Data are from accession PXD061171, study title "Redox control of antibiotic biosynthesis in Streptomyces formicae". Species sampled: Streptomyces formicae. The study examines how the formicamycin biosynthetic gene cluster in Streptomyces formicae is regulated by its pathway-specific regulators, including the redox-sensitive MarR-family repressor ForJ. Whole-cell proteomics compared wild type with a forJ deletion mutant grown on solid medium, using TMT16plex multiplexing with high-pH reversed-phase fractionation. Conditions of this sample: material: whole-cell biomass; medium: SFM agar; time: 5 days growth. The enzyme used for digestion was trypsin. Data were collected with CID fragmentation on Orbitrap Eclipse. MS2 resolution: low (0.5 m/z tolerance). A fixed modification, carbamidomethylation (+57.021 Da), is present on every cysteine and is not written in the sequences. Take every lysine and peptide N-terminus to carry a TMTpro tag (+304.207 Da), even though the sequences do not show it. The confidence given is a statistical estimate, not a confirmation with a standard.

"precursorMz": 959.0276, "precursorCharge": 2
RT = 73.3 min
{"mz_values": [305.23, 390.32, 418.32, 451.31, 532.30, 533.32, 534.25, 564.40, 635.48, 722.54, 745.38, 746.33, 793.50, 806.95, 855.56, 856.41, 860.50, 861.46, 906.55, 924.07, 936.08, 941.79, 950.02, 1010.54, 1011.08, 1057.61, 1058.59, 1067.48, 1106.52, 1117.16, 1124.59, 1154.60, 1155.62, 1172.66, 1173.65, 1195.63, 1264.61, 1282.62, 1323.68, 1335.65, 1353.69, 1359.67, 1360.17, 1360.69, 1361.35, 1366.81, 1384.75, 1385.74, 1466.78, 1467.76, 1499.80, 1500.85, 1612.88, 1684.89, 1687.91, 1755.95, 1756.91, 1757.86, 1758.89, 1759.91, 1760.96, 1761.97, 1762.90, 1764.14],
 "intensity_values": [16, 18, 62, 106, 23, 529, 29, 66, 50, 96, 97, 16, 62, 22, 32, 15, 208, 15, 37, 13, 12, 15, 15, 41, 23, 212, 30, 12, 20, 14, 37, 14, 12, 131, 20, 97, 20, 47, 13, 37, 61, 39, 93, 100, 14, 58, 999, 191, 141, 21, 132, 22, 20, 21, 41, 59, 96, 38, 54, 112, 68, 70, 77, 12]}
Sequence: LDPDDTYASALK - 99%
Mass error: +1.0 ppm
Bond coverage: 9 of 11
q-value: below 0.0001
Observed mass: 1916.041 Da
Assigned peaks:
mz,ion
390.32,a1
418.32,b1
451.31,y1
533.32,b2
534.25,b2+i
564.40,y2
635.48,y3
722.54,y4
745.38,b4
746.33,b4+i
793.50,y5
860.50,b5
861.46,b5+i
1057.61,y7
1058.59,y7+i
1106.52,b7-H2O
1124.59,b7
1172.66,y8
1173.65,y8+i
1195.63,b8
1264.61,b9-H2O
1282.62,b9
1335.65,b10-H2O
1353.69,b10
1366.81,y10-H2O
1384.75,y10
1385.74,y10+i
1466.78,b11
1467.76,b11+i
1499.80,y11
1500.85,y11+i